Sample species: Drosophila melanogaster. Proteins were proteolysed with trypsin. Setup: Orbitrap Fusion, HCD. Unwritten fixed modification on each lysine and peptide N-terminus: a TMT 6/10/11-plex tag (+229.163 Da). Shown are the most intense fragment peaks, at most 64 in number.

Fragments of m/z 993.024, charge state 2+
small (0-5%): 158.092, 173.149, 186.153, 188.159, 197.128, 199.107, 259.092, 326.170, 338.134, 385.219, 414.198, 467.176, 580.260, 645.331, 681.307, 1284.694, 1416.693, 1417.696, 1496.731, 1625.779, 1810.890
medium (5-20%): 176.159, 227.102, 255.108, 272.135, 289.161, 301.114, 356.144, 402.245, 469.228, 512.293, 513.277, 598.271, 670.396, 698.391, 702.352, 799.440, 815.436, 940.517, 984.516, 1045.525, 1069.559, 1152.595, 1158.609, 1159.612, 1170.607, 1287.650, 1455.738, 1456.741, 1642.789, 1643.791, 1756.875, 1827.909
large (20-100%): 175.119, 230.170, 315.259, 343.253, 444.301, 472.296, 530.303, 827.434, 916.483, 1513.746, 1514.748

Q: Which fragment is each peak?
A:
* 175.119 = y(1)+ +R
* 289.161 = y(2)+ +N
* 402.245 = y(3)+ +I
* 530.303 = y(4)+ +Q
* 645.331 = y(5)+ +D
* 702.352 = y(6)+ +G
* 815.436 = y(7)+ +L
* 916.483 = y(8)+ +T
* 1045.525 = y(9)+ +E
* 1158.609 = y(10)+ +I
* 1287.650 = y(11)+ +E
* 1416.693 = y(12)+ +E
* 1513.746 = y(13)+ +P
* 1642.789 = y(14)+ +E
* 343.253 = b(1)+ +L
* 472.296 = b(2)+ +E
* 698.391 = b(4)+ +PE
* 827.434 = b(5)+ +E
* 940.517 = b(6)+ +I
* 1069.559 = b(7)+ +E
* 1170.607 = b(8)+ +T
* 1455.738 = b(11)+ +LGD
* 158.092 = y(1)-NH3+
* 272.135 = y(2)-NH3+
* 385.219 = y(3)-NH3+
* 512.293 = y(4)-H2O+
* 513.277 = y(4)-NH3+
* 1496.731 = y(13)-NH3+
* 1152.595 = b(8)-H2O+
* 315.259 = a(1)+
* 444.301 = a(2)+
* 670.396 = a(4)+
* 799.440 = a(5)+
* 984.516 = precursor-NH3++
* 199.107 = int EP-CO
* 227.102 = int EP
* 259.092 = int EE
* 301.114 = int GDQ
* 338.134 = int EPE-H2O
* 356.144 = int EPE
* 414.198 = int LGDQ
* 469.228 = int PEEI
* 598.271 = int PEEIE
* 230.170 = tag ion
* 1159.612 = y(10)+ 13C
* 1417.696 = y(12)+ 13C
* 1456.741 = b(11)+ 13C
* 1514.748 = y(13)+ 13C
* 1643.791 = y(14)+ 13C

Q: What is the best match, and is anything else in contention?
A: LEPEEIETLGDQINR (99%)